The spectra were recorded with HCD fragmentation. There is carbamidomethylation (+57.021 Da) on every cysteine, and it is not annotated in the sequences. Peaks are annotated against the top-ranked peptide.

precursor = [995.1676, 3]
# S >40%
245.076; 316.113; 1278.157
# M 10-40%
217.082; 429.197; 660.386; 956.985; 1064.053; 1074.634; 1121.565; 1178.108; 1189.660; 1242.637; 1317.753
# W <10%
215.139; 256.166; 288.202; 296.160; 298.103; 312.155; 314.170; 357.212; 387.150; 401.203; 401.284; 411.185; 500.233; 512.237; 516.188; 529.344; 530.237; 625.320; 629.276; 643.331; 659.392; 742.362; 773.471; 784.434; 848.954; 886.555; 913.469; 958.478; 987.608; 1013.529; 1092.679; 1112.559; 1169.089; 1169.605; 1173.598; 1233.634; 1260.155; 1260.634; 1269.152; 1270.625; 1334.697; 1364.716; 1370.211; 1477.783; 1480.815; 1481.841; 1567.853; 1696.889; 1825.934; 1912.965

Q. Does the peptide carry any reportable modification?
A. No modifications to list.

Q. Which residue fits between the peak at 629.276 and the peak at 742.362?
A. The step is 113.086; leucine or isoleucine (L/I) has residue mass 113.084 and matches it.

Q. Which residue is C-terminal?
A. Arginine, written R.

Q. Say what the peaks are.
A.
y2 288.20
y3 401.28
y4 529.34
y5 660.39
y6 773.47
y7 886.56
y8 987.61
y9 1074.63
y10 1189.66
y11 1317.75
y12 1480.82
y13 1567.85
y13^2 784.43
y14 1696.89
y14^2 848.95
y15 1825.93
y15^2 913.47
y16 1912.97
y16^2 956.99
y17^2 1013.53
y18^2 1064.05
y19^2 1121.57
y20^2 1178.11
y21^2 1242.64
y22^2 1278.16
y23^2 1334.70
y24^2 1370.21
b2 245.08
b3 316.11
b4 429.20
b5 500.23
b6 629.28
b7 742.36
y19-18^2 1112.56
y20-17^2 1169.61
y21-18^2 1233.63
y22-18^2 1269.15
b3-18 298.10
b4-18 411.19
a2 217.08
a4 401.20
internal-TL 215.14
internal-AIA 256.17
internal-EAI-18 296.16
internal-EAI 314.17

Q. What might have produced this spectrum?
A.
#1 DEAIAELDTLSEESYKDSTLIMQLLR [secure, 99%]

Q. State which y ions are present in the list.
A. y2, y3, y4, y5, y6, y7, y8, y9, y10, y11, y12, y13, y14, y15, y16, y17, y18, y19, y20, y21, y22, y23 and y24.

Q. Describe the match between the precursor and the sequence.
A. Calculation gives m/z 995.1654, hence an error of +2.2 ppm.

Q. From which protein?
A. 14-3-3 protein zeta/delta (YWHAZ, P63104), residues 197 to 222.

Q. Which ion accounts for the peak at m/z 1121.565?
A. The m/z 1121.565 peak is y19^2, meaning the last 19 residues (DTLSEESYKDSTLIMQLLR), charge 2+.